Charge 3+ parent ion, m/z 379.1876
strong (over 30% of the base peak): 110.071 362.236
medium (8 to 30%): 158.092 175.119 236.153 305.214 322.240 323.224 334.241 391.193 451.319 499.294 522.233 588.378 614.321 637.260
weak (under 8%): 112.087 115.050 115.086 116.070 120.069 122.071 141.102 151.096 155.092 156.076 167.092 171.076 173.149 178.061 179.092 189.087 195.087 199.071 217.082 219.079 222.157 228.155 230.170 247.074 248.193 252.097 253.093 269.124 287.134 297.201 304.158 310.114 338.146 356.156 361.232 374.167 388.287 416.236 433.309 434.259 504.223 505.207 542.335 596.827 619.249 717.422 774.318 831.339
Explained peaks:
mz,ion
175.119,y_1
304.158,y_2
391.193,y_3
522.233,y_4
637.260,y_5
774.318,y_6
362.236,b_1
499.294,b_2
614.321,b_3
158.092,y_1-NH3
287.134,y_2-NH3
374.167,y_3-NH3
504.223,y_4-H2O
505.207,y_4-NH3
619.249,y_5-H2O
334.241,a_1
189.087,int. SE-CO
199.071,int. SE-H2O
217.082,int. SE
219.079,int. MS
247.074,int. DM
253.093,int. HD
110.071,immonium H
112.087,immonium R-NH3
305.214,intact tag
Candidate: (+304.21)-GHDMSER, 0.99
PTMs: a TMTpro tag on the N-terminus
Elemental formula: C39[13C]7H75N13[15N]2O16S
Calculated mass: 1134.5412 Da
Precursor mass error: -0.2 ppm
Explained intensity: 64%
Bond coverage: 6 of 6
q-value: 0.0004
Protein's organism: Mus musculus
Precursor neutral mass: 1134.541 Da

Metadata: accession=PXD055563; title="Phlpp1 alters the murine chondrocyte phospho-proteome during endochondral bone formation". Sampled organism(s): Mus musculus. Experimental condition: material: chondrocytes; extract: total protein (unenriched); fraction: 11. Proteins were digested with trypsin. The instrument used was Orbitrap Fusion Lumos.